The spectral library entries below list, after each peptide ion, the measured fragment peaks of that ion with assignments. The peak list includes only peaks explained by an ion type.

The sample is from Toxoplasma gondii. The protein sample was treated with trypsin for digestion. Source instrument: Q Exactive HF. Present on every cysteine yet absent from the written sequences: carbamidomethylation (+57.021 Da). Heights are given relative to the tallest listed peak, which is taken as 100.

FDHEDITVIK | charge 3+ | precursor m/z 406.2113
86.097(100) L/I immonium;
102.055(5) E immonium;
110.071(16) H immonium;
120.081(81) F immonium;
129.102(22) y1-H2O;
130.087(20) y1-NH3;
147.112(33) y1;
173.128(16) int TV-CO;
201.123(14) int TV;
253.092(7) int DH;
260.195(28) y2;
359.264(10) y3;
382.137(14) int DHE;
400.161(11) b3;
460.312(18) y4;
626.219(8) b5-H2O;
644.227(29) b5
Assignment confidence: 0.99

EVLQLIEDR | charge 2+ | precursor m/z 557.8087
86.097(100) L/I immonium;
101.071(13) Q immonium;
175.120(19) y1;
201.124(22) a2;
229.118(19) b2;
242.150(27) int LQ;
290.146(16) y2;
342.199(8) b3;
419.190(18) y3;
532.273(30) y4;
645.355(49) y5;
756.379(15) y6-NH3;
773.408(13) y6;
886.496(26) y7
Assignment confidence: 0.99

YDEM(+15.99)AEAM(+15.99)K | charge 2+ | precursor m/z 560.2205
102.055(7) E immonium;
129.103(12) y1-H2O;
136.076(100) Y immonium;
147.114(9) y1;
251.102(14) a2;
279.098(26) b2;
294.148(9) y2;
365.187(14) y3;
501.268(8) y5-CH4SO;
565.263(19) y5;
712.304(14) y6;
892.376(10) y8-CH4SO;
956.357(9) y8
Assignment confidence: 0.99

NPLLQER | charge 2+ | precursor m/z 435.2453
70.066(59) P immonium;
86.097(100) L/I immonium;
175.118(20) y1;
304.162(13) y2;
308.161(8) b3-NH3;
432.219(26) y3;
545.303(54) y4
Assignment confidence: 0.99

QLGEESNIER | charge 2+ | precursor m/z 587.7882
84.045(17) E-H2O immonium;
86.097(22) L/I immonium;
102.055(11) E immonium;
159.076(9) int GE-CO;
175.118(23) y1;
187.072(42) int GE;
214.155(41) a2;
224.139(14) b2-H2O;
225.123(15) b2-NH3;
304.161(13) y2;
531.283(9) y4;
578.782(63) p-H2O 2+;
618.320(54) y5;
747.364(50) y6;
933.429(100) y8
Assignment confidence: 0.99